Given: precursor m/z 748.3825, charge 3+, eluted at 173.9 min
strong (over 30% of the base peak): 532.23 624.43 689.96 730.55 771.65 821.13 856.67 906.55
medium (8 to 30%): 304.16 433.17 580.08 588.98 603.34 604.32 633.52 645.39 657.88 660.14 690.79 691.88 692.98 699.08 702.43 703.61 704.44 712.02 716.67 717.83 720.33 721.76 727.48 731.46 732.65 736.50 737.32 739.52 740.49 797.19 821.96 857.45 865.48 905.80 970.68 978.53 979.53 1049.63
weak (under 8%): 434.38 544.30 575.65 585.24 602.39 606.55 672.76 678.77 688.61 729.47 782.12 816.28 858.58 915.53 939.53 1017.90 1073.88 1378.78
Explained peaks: 304.16 (y2 +ER), 433.17 (y3 +E), 532.23 (y4 +V), 603.34 (y5 +A), 702.43 (y6 +V), 865.48 (y7 +Y), 978.53 (y8 +I), 1049.63 (y9 +A), 544.30 (b3 +(tmt)-EGQ), 633.52 (b10^2), 1378.78 (b11 +I), 689.96 (b11^2), 771.65 (b12^2 +Y), 821.13 (b13^2 +V), 856.67 (b14^2 +A), 970.68 (b16^2 +VE), 585.24 (y5-H2O), 588.98 (b9-H2O^2), 624.43 (b10-H2O^2), 604.32 (y5 13C), 703.61 (y6 13C), 979.53 (y8 13C)
Ranked matches:
* (tmt)-EGQVYGETTAIYVAVEER | 99%
PTMs: a TMT 6/10/11-plex tag on the N-terminus
Elemental formula: C96[13C]4H156N23[15N]O34
Share of listed intensity explained: 55%
Cleavages seen: 9 of 17

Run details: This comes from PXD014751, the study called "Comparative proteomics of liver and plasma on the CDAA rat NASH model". Source species: Rattus norvegicus. Rats were fed a choline-deficient L-amino acid-defined (CDAA) diet with cholesterol to induce NASH or a choline-supplemented (CSAA) control diet, and liver and plasma were profiled by TMT proteomics at 12 weeks to find fibrosis-predictive plasma biomarkers. Healthy and diseased animals were distributed equally across TMT plexes, and the results were integrated with liver RNA-Seq and histology. The sample: strain: Han Wistar (RjHan:WI); time: 12 weeks on diet; diet: CDAA and CSAA animals mixed in one TMT plex. The peptides result from digestion with trypsin. Mass spectrometer Orbitrap Fusion Lumos, fragmentation CID. Fragment m/z values are accurate only to about 0.5.